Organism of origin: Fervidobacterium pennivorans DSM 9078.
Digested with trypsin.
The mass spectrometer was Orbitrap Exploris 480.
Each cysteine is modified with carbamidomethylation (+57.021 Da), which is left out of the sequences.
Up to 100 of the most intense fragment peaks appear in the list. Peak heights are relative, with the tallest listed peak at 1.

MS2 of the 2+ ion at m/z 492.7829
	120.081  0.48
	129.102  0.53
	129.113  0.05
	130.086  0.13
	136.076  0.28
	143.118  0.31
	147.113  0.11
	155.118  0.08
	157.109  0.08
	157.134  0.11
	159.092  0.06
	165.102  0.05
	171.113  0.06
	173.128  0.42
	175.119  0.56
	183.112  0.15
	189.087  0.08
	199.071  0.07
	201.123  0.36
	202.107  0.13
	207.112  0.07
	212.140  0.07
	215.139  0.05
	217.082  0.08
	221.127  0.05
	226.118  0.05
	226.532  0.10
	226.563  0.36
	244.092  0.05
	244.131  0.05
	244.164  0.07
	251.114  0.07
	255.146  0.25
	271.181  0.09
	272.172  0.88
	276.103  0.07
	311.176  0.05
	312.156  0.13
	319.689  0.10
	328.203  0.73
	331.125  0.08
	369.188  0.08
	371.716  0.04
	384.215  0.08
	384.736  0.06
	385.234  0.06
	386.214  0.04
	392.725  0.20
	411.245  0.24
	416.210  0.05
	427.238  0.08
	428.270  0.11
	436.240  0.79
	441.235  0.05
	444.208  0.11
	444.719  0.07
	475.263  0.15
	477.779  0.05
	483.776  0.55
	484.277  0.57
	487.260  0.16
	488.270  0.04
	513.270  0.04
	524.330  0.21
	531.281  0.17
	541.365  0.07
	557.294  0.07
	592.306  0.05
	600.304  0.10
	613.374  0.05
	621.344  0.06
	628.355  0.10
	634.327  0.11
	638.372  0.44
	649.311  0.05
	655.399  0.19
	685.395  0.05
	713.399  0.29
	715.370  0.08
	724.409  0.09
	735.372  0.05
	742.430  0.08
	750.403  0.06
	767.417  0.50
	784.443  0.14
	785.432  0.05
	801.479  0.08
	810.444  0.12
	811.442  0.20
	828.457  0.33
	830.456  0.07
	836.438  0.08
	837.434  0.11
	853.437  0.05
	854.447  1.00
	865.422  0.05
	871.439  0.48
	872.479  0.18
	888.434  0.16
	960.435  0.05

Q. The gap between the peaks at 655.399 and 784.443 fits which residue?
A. A gap of 129.044 fits glutamate (E), residue mass 129.043.

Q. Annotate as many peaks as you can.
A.
m/z 854.447: y7-NH3+
m/z 272.172: y2+
m/z 436.240: y7++
m/z 328.203: y5++
m/z 484.277: precursor-H2O++ isotope
m/z 175.119: y1+
m/z 483.776: precursor-H2O++
m/z 767.417: y6-NH3+
m/z 638.372: y5-NH3+
m/z 173.128: a2+
m/z 201.123: b2+
m/z 713.399: b6+
m/z 255.146: y2-NH3+
m/z 411.245: y3-NH3+
m/z 524.330: y4-NH3+
m/z 392.725: y6++
m/z 655.399: y5+
m/z 183.112: b2-H2O+
m/z 784.443: y6+
m/z 312.156: b3-H2O+
m/z 810.444: b7+
m/z 428.270: y3+
m/z 444.208: b4+
m/z 319.689: y5-NH3++
m/z 271.181: y4++
m/z 189.087: SE-CO internal
m/z 331.125: SEN internal
m/z 217.082: SE internal
m/z 157.109: y1-H2O+
m/z 427.238: y7-H2O++
m/z 384.215: y6-NH3++
m/z 557.294: b5+
m/z 199.071: SE-H2O internal
m/z 129.113: immonium R
m/z 244.092: EN internal
m/z 685.395: a6+

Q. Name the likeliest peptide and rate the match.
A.
1. LSENLRPR: 99%

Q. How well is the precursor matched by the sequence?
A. The mass error is 0.0 ppm, as the calculated m/z is 492.7829.